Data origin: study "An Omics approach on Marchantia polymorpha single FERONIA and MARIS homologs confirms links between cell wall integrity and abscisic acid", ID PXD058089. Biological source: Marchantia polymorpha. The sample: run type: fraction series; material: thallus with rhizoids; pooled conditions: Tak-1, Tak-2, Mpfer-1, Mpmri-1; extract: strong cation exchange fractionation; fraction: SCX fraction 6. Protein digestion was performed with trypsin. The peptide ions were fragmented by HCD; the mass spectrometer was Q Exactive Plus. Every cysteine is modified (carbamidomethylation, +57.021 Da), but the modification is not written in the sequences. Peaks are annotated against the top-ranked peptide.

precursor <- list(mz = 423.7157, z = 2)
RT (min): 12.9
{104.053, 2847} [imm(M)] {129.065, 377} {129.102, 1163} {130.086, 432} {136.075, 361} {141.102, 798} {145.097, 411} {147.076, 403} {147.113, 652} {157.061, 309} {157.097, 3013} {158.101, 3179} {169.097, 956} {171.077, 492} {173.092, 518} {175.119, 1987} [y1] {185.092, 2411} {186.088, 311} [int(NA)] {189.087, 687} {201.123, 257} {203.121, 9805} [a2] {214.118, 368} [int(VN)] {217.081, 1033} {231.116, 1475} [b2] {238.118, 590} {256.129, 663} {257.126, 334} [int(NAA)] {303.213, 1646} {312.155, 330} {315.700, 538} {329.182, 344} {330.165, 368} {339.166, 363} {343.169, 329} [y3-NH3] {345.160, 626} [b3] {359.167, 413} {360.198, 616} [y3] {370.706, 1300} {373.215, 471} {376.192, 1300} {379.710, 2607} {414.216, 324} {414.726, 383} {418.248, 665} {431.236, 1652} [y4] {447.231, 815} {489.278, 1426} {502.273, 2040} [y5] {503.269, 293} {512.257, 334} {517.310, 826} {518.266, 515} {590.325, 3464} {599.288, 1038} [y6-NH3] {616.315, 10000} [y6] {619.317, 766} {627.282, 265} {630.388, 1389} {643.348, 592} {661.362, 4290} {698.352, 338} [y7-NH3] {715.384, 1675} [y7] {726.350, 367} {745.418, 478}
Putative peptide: MVNAANAR (prob. 99%)
Error: -1.1 ppm
Intensity explained: 44%
Cleavages seen: 6 of 7
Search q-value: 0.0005
Protein: Plastocyanin-like domain-containing protein (AXG93_3846s1000, A0A176VKT5)
Protein positions: 222-229
Species: Marchantia polymorpha
Precursor neutral mass: 845.417 Da
Another precursor seems to contribute: TDLVDKR, 2+, precursor 423.74. Ions: b2 at 217.08, y2 at 303.21, b3 at 330.17, y4 at 517.31, y5 at 630.39, y6 at 745.42